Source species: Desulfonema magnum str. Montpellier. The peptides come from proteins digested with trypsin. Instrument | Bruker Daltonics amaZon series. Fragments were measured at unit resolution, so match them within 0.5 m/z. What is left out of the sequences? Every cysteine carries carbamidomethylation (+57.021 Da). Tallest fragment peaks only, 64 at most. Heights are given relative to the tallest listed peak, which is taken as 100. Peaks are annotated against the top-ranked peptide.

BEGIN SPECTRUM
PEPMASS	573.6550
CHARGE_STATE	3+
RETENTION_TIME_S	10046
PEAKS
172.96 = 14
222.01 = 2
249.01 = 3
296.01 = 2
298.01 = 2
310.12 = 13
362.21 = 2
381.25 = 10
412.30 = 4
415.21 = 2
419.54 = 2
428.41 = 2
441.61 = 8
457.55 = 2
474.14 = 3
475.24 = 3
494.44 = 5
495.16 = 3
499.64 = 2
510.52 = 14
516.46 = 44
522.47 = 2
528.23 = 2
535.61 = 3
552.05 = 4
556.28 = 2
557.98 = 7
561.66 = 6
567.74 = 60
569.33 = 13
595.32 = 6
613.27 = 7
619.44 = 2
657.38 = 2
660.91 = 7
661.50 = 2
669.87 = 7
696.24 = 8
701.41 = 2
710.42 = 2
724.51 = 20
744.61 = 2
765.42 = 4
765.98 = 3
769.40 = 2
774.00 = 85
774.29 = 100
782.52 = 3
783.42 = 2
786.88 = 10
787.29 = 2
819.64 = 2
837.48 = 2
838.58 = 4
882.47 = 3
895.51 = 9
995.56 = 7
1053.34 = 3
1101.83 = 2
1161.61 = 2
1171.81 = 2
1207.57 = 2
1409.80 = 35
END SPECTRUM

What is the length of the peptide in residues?
Number of residues: 16.

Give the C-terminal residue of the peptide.
Lysine (K)

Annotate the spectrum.
172.96	b2+
310.12	y2+
381.25	y3+
441.61	b9++
494.44	y4+
567.74	prec-H2O+++
569.33	b6+
595.32	y5+
613.27	b12++
669.87	b13++
724.51	y6+
769.40	b8+
774.29	y14++
786.88	b15++
819.64	y7-H2O+
837.48	y7+
882.47	b9+
995.56	b10+
1207.57	b12-H2O+
1409.80	b14+

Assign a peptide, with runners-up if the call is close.
- ATPEAVEALIETIAYK (prob. 99%)

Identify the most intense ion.
The peak at m/z 774.29 is y14++: the last 14 residues (PEAVEALIETIAYK), charge 2+.

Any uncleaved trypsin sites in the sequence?
None were missed.